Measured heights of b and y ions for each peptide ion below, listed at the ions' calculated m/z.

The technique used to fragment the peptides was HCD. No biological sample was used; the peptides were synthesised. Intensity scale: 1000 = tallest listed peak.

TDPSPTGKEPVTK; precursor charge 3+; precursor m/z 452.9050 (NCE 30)
1043.57 [34] [y10], 956.54 [215] [y9], 859.49 [69] [y8], 758.44 [91] [y7], 628.33 [72] [y12^2], 573.32 [32] [y5], 570.82 [749] [y11^2], 522.29 [333] [y10^2], 478.77 [1000] [y9^2], 444.28 [109] [y4]
430.25 [59] [y8^2], 248.16 [88] [y2], 222.64 [23] [y4^2], 217.08 [384] [b2], 147.11 [98] [y1]

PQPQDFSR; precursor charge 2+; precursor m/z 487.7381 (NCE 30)
877.42 [29] [y7], 749.36 [1000] [y6], 652.30 [32] [y5], 524.25 [41] [y4], 409.22 [46] [y3], 375.18 [140] [y6^2], 262.15 [24] [y2], 226.12 [460] [b2], 175.12 [50] [y1]

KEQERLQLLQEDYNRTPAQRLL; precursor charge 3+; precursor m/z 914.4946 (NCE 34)
1510.79 [9] [b12], 1138.66 [9] [b9], 1036.07 [14] [y17^2], 979.53 [14] [y16^2], 972.50 [13] [b15^2], 915.50 [1000] [y15^2], 912.49 [9] [b7], 858.96 [17] [y14^2], 802.41 [42] [y13^2], 798.48 [21] [y7]
755.90 [8] [b12^2], 738.38 [13] [y12^2], 697.44 [39] [y6], 673.86 [31] [y11^2], 671.35 [14] [b5], 616.35 [128] [y10^2], 569.83 [11] [b9^2], 513.29 [19] [b8^2], 456.75 [6] [b7^2], 401.29 [10] [y3]
258.14 [14] [b2], 132.10 [7] [y1]

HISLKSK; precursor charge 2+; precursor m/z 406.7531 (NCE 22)
675.44 [443] [y6], 666.39 [84] [b6], 579.36 [188] [b5], 562.36 [1000] [y5], 475.32 [31] [y4], 451.27 [84] [b4], 362.24 [37] [y3], 338.22 [15] [y6^2], 338.18 [55] [b3], 333.70 [34] [b6^2]
251.15 [689] [b2], 234.14 [239] [y2], 147.11 [176] [y1]

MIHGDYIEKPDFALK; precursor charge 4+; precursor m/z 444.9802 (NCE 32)
947.52 [97] [y8], 830.39 [33] [b7], 818.48 [160] [y7], 717.30 [242] [b6], 698.36 [86] [y12^2], 690.38 [1000] [y6], 650.31 [54] [b11^2], 593.33 [117] [y5], 554.24 [210] [b5], 549.29 [75] [y14^3]
544.27 [151] [b14^3], 544.27 [151] [b9^2], 530.81 [94] [y9^2], 511.60 [137] [y13^3], 478.30 [264] [y4], 474.26 [85] [y8^2], 409.74 [136] [y7^2], 382.19 [102] [b3], 345.69 [147] [y6^2], 331.23 [160] [y3]
277.62 [85] [b5^2], 260.20 [289] [y2], 147.11 [629] [y1]

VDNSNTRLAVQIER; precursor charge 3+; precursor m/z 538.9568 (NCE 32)
1198.62 [5] [b11], 1070.56 [4] [b10], 971.49 [30] [b9], 900.45 [6] [b8], 828.49 [31] [y7], 787.37 [8] [b7], 758.40 [1000] [y13^2], 715.41 [45] [y6], 700.88 [868] [y12^2], 644.37 [183] [y5]
643.86 [216] [y11^2], 600.35 [104] [y10^2], 545.30 [87] [y4], 543.32 [48] [y9^2], 492.80 [19] [y8^2], 486.25 [8] [b9^2], 450.73 [5] [b8^2], 417.25 [40] [y3], 416.18 [4] [b4], 394.19 [11] [b7^2]
329.15 [11] [b3], 322.69 [4] [y5^2], 304.16 [20] [y2], 215.10 [117] [b2], 175.12 [131] [y1]

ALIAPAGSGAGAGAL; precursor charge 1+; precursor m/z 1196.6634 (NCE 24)
1125.63 [3] [y14], 1065.57 [204] [b14], 1012.54 [47] [y13], 994.53 [83] [b13], 937.51 [225] [b12], 899.46 [304] [y12], 866.47 [79] [b11], 828.42 [1000] [y11], 809.45 [199] [b10], 738.41 [56] [b9]
731.37 [9] [y10], 681.39 [118] [b8], 660.33 [139] [y9], 603.31 [52] [y8], 594.36 [37] [b7], 537.34 [28] [b6], 516.28 [38] [y7], 466.30 [23] [b5], 459.26 [9] [y6], 388.22 [8] [y5]
369.25 [42] [b4], 331.20 [3] [y4], 298.21 [30] [b3], 260.16 [1] [y3], 185.13 [5] [b2]